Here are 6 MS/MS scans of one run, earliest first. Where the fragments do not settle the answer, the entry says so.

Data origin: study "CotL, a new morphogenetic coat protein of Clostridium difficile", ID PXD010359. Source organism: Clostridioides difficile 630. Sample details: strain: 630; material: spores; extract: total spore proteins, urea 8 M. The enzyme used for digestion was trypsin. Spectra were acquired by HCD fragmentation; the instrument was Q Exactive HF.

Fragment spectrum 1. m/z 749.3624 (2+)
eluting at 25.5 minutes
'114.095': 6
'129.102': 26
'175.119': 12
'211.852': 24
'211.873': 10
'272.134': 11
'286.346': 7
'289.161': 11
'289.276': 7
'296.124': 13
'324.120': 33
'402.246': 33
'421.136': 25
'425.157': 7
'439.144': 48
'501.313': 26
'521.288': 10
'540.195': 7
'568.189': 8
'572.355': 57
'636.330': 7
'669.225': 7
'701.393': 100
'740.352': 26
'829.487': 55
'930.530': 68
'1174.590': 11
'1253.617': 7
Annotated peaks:
175.119  y1
272.134  y2-17
289.161  y2
296.124  a3
324.120  b3
402.246  y3
421.136  b4-18
439.144  b4
501.313  y4
521.288  y9-18^2
540.195  a5
568.189  b5
572.355  y5
636.330  y11^2
669.225  b6
701.393  y6
740.352  parent-18^2
829.487  y7
930.530  y8
1174.590  y10
ID: N[Ammonia-loss]EPDETKEAVINR
Probability correct: 70%

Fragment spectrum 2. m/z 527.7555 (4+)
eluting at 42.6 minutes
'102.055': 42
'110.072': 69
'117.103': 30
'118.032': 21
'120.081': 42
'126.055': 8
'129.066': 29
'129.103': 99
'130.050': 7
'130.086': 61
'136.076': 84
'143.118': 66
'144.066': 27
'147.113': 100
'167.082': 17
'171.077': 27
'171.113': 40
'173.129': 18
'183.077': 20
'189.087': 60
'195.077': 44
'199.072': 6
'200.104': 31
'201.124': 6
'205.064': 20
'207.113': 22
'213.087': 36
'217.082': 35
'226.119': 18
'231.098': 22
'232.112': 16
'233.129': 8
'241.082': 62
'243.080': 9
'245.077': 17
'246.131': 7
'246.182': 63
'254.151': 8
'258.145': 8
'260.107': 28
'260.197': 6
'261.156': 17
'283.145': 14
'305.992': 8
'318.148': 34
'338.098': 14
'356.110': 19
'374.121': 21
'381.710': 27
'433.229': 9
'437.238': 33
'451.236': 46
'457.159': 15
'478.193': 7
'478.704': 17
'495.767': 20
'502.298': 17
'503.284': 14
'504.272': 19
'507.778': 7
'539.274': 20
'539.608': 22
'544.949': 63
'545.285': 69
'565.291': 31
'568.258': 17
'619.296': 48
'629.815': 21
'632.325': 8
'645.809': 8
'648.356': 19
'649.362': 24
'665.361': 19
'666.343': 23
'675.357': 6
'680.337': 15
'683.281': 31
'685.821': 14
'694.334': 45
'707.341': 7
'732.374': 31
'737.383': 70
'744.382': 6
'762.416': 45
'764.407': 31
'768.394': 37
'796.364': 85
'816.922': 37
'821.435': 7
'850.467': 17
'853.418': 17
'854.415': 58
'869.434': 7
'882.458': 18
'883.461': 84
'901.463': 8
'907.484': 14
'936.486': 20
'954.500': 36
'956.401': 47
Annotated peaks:
102.055  a1
110.072  imm. H
129.103  y1-18
130.086  y1-17
147.113  y1
231.098  a2
241.082  b2-18
246.182  y2
356.110  b3-18
374.121  b3
457.159  b4-18
504.272  y4
544.949  y14^3
545.285  y14^3 iso1
619.296  y5
675.357  y11^2
732.374  y6
768.394  y13^2
816.922  y14^2
869.434  y7
ID: EEDTPADRLPNHIDEEVK picked at isotope +1
Probability correct: 99%
Theoretical neutral mass: 2105.9865 Da

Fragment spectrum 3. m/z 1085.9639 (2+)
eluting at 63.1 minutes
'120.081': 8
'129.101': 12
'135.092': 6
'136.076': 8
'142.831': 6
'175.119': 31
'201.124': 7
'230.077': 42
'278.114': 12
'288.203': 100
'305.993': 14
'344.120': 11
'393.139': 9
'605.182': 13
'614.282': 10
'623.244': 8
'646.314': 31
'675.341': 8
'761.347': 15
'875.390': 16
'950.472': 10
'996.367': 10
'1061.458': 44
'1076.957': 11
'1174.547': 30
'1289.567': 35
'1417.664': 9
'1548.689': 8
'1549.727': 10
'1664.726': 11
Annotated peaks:
136.076  imm. Y
175.119  y1
230.077  b2
278.114  int. NY
288.203  y2
344.120  b3
393.139  int. DNY
605.182  b5-17
646.314  y5
761.347  y6
875.390  y7
996.367  b8
1061.458  y8
1076.957  parent-17^2
1174.547  y9
1289.567  y10
1417.664  y11
1548.689  y12
ID: NDNYDMKDLWNDNEDIR picked at isotope +1
Probability correct: 99%
Theoretical neutral mass: 2168.9069 Da

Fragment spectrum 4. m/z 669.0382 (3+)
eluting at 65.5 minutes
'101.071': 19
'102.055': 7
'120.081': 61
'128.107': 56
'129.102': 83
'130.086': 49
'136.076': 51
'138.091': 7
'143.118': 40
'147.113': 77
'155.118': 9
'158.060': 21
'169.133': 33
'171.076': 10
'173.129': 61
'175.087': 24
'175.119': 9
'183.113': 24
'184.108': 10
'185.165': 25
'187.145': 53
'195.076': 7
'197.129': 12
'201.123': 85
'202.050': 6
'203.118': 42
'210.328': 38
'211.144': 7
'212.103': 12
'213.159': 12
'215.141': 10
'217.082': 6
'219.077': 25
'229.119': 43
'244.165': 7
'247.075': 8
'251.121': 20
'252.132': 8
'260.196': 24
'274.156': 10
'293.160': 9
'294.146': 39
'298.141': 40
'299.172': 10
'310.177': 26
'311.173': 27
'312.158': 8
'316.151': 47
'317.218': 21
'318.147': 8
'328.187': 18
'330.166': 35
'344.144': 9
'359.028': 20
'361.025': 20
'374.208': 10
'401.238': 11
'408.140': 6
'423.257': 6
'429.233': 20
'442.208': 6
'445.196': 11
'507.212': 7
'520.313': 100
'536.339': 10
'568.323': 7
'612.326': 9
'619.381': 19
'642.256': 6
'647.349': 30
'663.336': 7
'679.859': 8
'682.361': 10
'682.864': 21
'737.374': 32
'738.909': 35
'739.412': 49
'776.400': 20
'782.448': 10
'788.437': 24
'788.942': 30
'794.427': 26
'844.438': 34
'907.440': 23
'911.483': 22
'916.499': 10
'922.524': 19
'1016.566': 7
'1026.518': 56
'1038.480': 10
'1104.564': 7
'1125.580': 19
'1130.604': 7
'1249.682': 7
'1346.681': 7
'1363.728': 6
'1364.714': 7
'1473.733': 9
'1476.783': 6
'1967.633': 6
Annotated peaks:
102.055  imm. E
129.102  y1-18
130.086  y1-17
136.076  imm. Y
147.113  y1
173.129  a2
183.113  b2-18
187.145  y3^2
201.123  b2
260.196  y2
298.141  b3-18
312.158  int. TDI-18
316.151  b3
328.187  int. DIV
330.166  int. TDI
401.238  a4
429.233  b4
442.208  int. NNNV
536.339  y4
568.323  y9^2
682.361  y11^2
682.864  y11^2 iso1
738.909  y12^2
739.412  y12^2 iso1
788.437  y13^2
788.942  y13^2 iso1
794.427  y6
922.524  y7
1249.682  y10
1346.681  y11-17
1363.728  y11
1476.783  y12
ID: VTDIVLNNNVKEEYLIK picked at isotope +1
Probability correct: 99%
Theoretical neutral mass: 2003.0939 Da

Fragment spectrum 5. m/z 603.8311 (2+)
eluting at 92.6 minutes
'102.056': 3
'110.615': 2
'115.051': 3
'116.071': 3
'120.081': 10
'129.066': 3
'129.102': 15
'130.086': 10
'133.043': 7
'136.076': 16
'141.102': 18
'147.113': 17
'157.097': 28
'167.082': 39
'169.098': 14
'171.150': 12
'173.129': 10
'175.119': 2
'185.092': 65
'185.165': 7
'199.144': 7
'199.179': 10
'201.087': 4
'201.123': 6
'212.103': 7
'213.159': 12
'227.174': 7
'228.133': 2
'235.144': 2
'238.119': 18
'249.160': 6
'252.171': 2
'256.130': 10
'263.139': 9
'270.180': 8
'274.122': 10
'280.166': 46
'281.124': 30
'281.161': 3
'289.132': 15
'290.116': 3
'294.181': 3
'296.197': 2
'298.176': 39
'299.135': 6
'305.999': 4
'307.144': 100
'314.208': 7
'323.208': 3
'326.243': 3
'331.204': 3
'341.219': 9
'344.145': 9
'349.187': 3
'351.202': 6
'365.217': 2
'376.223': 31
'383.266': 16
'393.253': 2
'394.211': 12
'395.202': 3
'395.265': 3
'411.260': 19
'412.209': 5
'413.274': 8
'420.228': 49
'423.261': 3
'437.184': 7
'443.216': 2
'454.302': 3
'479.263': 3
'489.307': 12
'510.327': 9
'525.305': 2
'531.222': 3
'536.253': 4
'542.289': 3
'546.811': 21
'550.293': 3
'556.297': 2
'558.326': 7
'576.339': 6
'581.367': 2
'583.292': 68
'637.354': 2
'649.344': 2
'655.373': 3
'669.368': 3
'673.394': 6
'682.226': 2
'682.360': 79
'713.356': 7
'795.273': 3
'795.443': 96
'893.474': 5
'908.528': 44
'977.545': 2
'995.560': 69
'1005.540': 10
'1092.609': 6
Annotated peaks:
115.051  b1
129.102  y1-18
130.086  y1-17
133.043  imm. C(cam)
136.076  imm. Y
147.113  y1
157.097  int. PS-28
167.082  int. PS-18
173.129  int. SI-28
185.092  int. PS
185.165  int. IV-28
199.179  int. II-28
201.123  int. SI
212.103  b2
213.159  int. IV
227.174  int. II
235.144  int. VY-28
263.139  int. VY
274.122  int. IC[Carbamidomethyl]
280.166  int. PSI-18
281.124  b3-18
289.132  y2-18
290.116  y2-17
296.197  int. SII-18
298.176  int. PSI
299.135  b3
307.144  y2
314.208  int. SII
326.243  int. IIV
376.223  int. IVY
394.211  b4-18
411.260  int. PSII
413.274  int. SIIV
420.228  y3
437.184  int. YIC[Carbamidomethyl]
489.307  int. IIVY
510.327  int. PSIIV
525.305  b5
536.253  int. VYIC[Carbamidomethyl]
546.811  y9^2
583.292  y4
673.394  int. PSIIVY
682.360  y5
795.443  y6
908.528  y7
977.545  y8-18
995.560  y8
1092.609  y9
ID: [Carbamyl]-APSIIVYIC[Carbamidomethyl]K
Probability correct: 85%
Theoretical neutral mass: 1205.6478 Da

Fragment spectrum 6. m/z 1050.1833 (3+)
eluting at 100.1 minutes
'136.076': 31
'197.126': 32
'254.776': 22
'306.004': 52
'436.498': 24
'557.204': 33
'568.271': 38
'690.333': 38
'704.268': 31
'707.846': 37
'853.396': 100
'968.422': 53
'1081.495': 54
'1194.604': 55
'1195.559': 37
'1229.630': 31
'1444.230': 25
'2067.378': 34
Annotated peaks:
136.076  imm. Y
568.271  b10^2
690.333  y6
853.396  b7
968.422  y8
1081.495  y9
1194.604  y10
1229.630  b21^2
ID: QIHNVC[Carbamidomethyl]TPNALTTLNEFLIDYGDEELK picked at isotope +1
Probability correct: 60%